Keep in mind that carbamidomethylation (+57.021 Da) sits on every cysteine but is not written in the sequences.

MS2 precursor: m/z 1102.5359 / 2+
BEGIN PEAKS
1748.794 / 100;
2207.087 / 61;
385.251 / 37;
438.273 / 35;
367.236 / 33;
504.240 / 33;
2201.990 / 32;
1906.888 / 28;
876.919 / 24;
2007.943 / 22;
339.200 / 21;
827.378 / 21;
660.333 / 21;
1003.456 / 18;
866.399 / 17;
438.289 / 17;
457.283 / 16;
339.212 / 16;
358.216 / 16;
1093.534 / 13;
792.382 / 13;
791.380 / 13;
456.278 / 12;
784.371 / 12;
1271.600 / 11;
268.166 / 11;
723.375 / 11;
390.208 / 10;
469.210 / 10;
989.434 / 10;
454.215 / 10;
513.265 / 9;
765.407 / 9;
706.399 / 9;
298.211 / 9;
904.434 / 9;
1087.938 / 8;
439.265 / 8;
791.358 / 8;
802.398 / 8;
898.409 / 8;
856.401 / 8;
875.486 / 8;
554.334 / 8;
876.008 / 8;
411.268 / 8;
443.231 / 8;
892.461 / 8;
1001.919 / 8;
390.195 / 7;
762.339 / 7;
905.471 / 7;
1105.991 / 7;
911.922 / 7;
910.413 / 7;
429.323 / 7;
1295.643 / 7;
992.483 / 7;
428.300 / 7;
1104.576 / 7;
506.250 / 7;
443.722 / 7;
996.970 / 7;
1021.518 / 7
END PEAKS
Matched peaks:
298.211  b3+
367.236  b4-H2O+
385.251  b4+
390.195  y3+
438.273  b5-H2O+
456.278  b5+
504.240  y4+
660.333  y6+
791.380  y7+
866.399  y16-NH3++
905.471  b10-H2O+
910.413  y17++
1003.456  y19++
1093.534  prec-H2O++
1748.794  y16+
1906.888  y18+
First choice: VVVSAPSPDAPM(+15.99)FVMGVNQDK
Assignment confidence: 85%
Alternatives: something unlisted (confidence 15%)
Bonds covered: 8 of 20; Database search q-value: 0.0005; Stretches of unproven order: P6-V14, G16-V17, Q19-K21

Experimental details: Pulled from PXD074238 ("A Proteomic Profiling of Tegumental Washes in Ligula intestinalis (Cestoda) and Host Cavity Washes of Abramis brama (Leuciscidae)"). Washes in PBS with protease inhibitors; SDS lysis, TCEP reduction, chloroacetamide alkylation, S-Trap trypsin digestion; nano-LC on Aurora C18 column, 70-min gradient; timsTOF Pro positive-mode DDA-PASEF. Conditions of this sample: extract: PBS wash with protease inhibitors. Digestion: trypsin. The instrument in this experiment was timsTOF Pro.